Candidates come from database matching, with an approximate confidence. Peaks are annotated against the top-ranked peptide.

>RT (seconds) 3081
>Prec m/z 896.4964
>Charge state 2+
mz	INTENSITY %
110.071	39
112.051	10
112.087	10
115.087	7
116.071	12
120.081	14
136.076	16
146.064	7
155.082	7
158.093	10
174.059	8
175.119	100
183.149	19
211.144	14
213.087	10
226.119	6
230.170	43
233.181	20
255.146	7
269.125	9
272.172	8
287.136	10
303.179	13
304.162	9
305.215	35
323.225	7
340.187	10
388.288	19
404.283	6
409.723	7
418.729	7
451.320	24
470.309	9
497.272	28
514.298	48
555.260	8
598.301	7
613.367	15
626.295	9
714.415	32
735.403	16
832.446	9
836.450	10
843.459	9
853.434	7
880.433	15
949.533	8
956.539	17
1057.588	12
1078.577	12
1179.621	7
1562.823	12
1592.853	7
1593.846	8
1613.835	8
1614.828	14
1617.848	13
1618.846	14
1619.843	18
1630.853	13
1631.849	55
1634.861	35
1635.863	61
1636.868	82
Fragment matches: 175.119 [y1], 304.162 [y2], 514.298 [y4], 613.367 [y5], 714.415 [y6], 843.459 [y7], 956.539 [y8], 1057.588 [y9], 174.059 [b1], 735.403 [b3], 836.450 [b4], 949.533 [b5], 1078.577 [b6], 1179.621 [b7], 158.093 [y1-17], 287.136 [y2-17], 497.272 [y4-17], 146.064 [a1], 340.187 [int(PLE)], 112.087 [imm. R-17], 305.215 [tag ion]
Likeliest peptide: (+42.01)-MEK(+304.21)TLETVPLER
How sure: 99%
Other contenders: none in contention
Chemical formula: C72[13C]7H135N17[15N]2O25S | Calculated monoisotopic mass: 1790.9773 Da | Bonds covered: 9 of 11 | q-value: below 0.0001 | Organism: Homo sapiens | Measured neutral mass: 1790.978 Da | Stretches of unproven order: E2-K3, P9-L10

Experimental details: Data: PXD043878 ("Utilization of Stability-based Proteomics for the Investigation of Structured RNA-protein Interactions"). The sample is from Homo sapiens. Sample conditions: strain: LNCaP; material: nuclear lysate. The protease here was trypsin. Data were collected with HCD fragmentation on Orbitrap Exploris 480.